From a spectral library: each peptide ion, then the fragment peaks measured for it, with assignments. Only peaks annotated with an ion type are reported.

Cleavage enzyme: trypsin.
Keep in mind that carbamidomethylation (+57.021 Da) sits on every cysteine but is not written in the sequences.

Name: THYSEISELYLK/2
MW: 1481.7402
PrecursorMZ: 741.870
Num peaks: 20
136.0774 27 immonium Y
211.1238 17 a2
221.1075 30 b2-H2O
239.1148 100 b2
260.2071 25 y2
312.1545 27 internal SEI-H2O
330.1654 58 internal SEI
402.1747 44 b3
423.2487 22 y3
471.2088 17 b4-H2O
489.2057 17 b4
536.3458 15 y4
600.2527 28 b5-H2O
618.2671 17 b5
731.3391 25 b6
752.4153 15 y6
818.3657 13 b7
929.3986 15 b8-H2O
1081.5397 13 y9
1244.6083 15 y10
Conf.: 0.99

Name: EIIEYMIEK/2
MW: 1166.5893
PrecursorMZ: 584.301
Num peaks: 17
130.0921 15 y1-NH3
147.1196 22 y1
215.1424 100 a2
243.1376 79 b2
258.1482 52 y2-H2O
276.1613 30 y2
338.2187 8 b3-H2O
356.2294 11 b3
389.2437 23 y3
408.2004 10 internal YMI
424.1558 26 internal EYM
467.2476 11 b4-H2O
520.2678 13 y4
683.3291 19 y5
794.3615 15 y6-H2O
812.3964 14 y6
925.4521 23 y7
Conf.: 0.99

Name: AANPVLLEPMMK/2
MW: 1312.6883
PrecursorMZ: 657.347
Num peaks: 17
115.0906 9 a2
147.1183 12 y1
257.1259 9 b3
278.1571 43 y2
310.2178 21 internal PVL
340.1353 21 internal EPM-H2O
340.1872 5 internal LEP
358.1473 5 internal EPM
360.1377 9 internal PMM
409.1926 12 y3
436.2205 7 b5-NH3
506.2464 100 y4
617.2833 11 y5-H2O
635.2824 7 y5
748.3685 16 y6
861.4685 9 y7
960.4930 5 y8
Conf.: 0.99

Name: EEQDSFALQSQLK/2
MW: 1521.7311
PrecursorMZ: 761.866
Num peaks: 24
147.1173 28 y1
231.1007 47 a2
241.0854 100 b2-H2O
259.0978 16 b2
260.2024 52 y2
306.1439 22 internal SFA
329.1815 34 internal LQS
332.1236 26 internal DSF-H2O
344.1603 42 internal QSQ
350.1374 22 internal DSF
369.1443 71 b3-H2O
371.2271 32 y3-NH3
421.1706 22 internal DSFA
475.2849 86 y4
484.1688 36 b4-H2O
571.2060 23 b5-H2O
585.3264 36 y5-H2O
586.3134 26 y5-NH3
603.3368 48 y5
716.4193 84 y6
787.4689 48 y7
934.5480 22 y8
1021.5530 21 y9
1136.5640 22 y10
Conf.: 0.99

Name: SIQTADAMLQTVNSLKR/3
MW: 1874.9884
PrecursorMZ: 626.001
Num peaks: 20
129.1096 60 immonium R
175.1234 47 y1
201.1310 47 b2
288.1226 27 internal TAD
315.1650 53 internal TVN
503.3103 28 y4
600.3574 20 y5-NH3
617.3802 44 y5
716.4357 55 y6
817.4871 87 y7
927.5198 35 y8-H2O
928.5089 47 y8-NH3
945.5642 48 y8
1041.5991 27 y9-NH3
1058.6012 100 y9
1172.6244 20 y10-NH3
1189.6432 47 y10
1260.6813 60 y11
1375.7540 20 y12
1446.7676 14 y13
Conf.: 0.99